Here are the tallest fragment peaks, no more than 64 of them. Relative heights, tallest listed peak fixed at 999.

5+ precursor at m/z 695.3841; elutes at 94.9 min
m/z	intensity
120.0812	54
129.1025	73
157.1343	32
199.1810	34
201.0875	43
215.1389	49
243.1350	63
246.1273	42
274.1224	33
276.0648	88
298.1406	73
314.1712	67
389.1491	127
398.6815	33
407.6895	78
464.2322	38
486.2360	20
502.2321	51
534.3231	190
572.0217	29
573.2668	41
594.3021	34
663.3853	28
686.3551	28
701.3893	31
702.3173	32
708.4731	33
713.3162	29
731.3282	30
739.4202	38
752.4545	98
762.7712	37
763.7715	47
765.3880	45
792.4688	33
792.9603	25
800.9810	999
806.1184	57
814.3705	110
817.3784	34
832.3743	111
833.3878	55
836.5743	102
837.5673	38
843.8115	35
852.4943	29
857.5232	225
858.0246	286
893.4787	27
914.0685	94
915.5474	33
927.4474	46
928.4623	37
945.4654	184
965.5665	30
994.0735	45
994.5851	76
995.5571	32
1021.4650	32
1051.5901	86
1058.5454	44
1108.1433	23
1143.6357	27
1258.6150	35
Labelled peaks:
708.4731	y(6)
836.5743	y(7) +K
752.4545	y(13)(2+)
800.9810	y(14)(2+) +P
534.3231	y(14)(3+)
857.5232	y(15)(2+) +L
572.0217	y(15)(3+)
914.0685	y(16)(2+) +I
994.0735	y(17)(2+) +C[Carbamidomethyl]
1051.5901	y(18)(2+) +D
701.3893	y(18)(3+)
1108.1433	y(19)(2+) +L
1143.6357	y(20)(2+) +A
762.7712	y(20)(3+)
486.2360	b(5)
573.2668	b(6) +S
731.3282	b(8) +GT
832.3743	b(9) +T
945.4654	b(10) +L
1058.5454	b(11) +L
594.3021	b(12)(2+) +E
1258.6150	b(13) +A
686.3551	b(14)(2+) +L
792.4688	y(14)-NH3(2+)
713.3162	b(8)-H2O
814.3705	b(9)-H2O
407.6895	b(9)-H2O(2+)
927.4474	b(10)-H2O
464.2322	b(10)-H2O(2+)
928.4623	b(18)-NH3(2+)
201.0875	internal-EA
215.1389	internal-TL
243.1350	internal-LE
246.1273	internal-C[Carbamidomethyl]I-CO
274.1224	internal-C[Carbamidomethyl]I
276.0648	internal-DC[Carbamidomethyl]
314.1712	internal-LEA
389.1491	internal-LDC[Carbamidomethyl]
502.2321	internal-LDC[Carbamidomethyl]I
858.0246	y(15)(2+)+i
What it could be:
  KDGNASGTTLLEALDC[Carbamidomethyl]ILPPTRPTDKPLRLPL (very strong)
Modified residues: carbamidomethylation on C16
Chemical formula: C152H258N42O48S
Error: +2.4 ppm
Intensity explained: 79%
Backbone bonds with an ion: 16 of 31
Precursor neutral mass: 3471.884 Da

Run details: Sample species: Homo sapiens. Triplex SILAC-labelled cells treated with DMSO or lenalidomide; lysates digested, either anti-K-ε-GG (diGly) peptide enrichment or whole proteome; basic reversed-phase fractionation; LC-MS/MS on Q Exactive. Experimental condition: extract: whole proteome; method: triplex SILAC (light/medium/heavy), basic reversed-phase fractionation, Q Exactive; silac mix: light DMSO, medium lenalidomide 1 uM, heavy lenalidomide 10 uM; fraction: 10. MS/MS fragmentation: HCD.